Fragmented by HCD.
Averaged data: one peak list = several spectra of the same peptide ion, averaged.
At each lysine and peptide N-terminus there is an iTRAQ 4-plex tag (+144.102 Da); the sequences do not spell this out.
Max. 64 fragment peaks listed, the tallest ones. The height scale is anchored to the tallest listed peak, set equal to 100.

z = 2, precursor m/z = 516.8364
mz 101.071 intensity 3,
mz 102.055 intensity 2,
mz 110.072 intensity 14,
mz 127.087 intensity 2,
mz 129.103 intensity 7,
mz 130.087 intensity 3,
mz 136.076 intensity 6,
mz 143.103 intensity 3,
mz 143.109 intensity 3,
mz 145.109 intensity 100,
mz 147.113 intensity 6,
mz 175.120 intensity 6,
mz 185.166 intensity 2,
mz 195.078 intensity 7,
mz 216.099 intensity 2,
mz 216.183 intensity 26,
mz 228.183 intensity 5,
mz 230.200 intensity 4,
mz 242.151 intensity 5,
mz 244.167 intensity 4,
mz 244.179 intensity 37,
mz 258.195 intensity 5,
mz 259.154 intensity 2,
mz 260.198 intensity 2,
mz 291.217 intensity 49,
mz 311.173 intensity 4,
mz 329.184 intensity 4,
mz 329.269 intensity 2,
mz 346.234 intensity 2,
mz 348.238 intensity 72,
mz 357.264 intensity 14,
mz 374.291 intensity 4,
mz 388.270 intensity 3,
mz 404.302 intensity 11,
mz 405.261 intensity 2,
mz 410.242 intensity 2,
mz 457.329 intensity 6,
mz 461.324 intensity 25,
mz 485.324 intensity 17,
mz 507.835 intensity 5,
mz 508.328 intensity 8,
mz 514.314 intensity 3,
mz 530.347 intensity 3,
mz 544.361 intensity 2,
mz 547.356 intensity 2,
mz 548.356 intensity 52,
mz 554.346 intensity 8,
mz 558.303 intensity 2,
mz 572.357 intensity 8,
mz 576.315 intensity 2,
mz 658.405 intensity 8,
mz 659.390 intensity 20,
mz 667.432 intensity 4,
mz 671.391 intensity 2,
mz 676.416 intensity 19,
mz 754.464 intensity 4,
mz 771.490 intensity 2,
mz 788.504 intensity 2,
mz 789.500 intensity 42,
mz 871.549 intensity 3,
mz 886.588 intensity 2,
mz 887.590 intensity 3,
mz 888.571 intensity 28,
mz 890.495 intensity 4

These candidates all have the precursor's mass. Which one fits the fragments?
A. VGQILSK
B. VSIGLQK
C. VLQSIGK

Candidate C, VLQSIGK.

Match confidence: 0.99
Peak identities:
| m/z | ion |
|---|---|
| 145.109 | tag ion |
| 348.238 | y2 |
| 548.356 | y4 |
| 291.217 | y1 |
| 789.500 | y6 |
| 244.179 | b1 |
| 216.183 | a1 |
| 461.324 | y3 |
| 659.390 | y5-NH3 |
| 676.416 | y5 |
| 485.324 | b3 |
| 357.264 | b2 |
| 508.328 | precursor-NH3++ |
| 572.357 | b4 |
| 658.405 | y5-H2O |
| 554.346 | b4-H2O |
| 457.329 | a3 |
| 507.835 | precursor-H2O++ |
| 242.151 | int LQ |
| 329.184 | int LQS |
| 311.173 | int LQS-H2O |
| 667.432 | b5-H2O |
| 530.347 | y4-H2O |
| 101.071 | immonium Q |
| 216.099 | int QS |
| 329.269 | a2 |
| 771.490 | y6-H2O |
| 544.361 | a4 |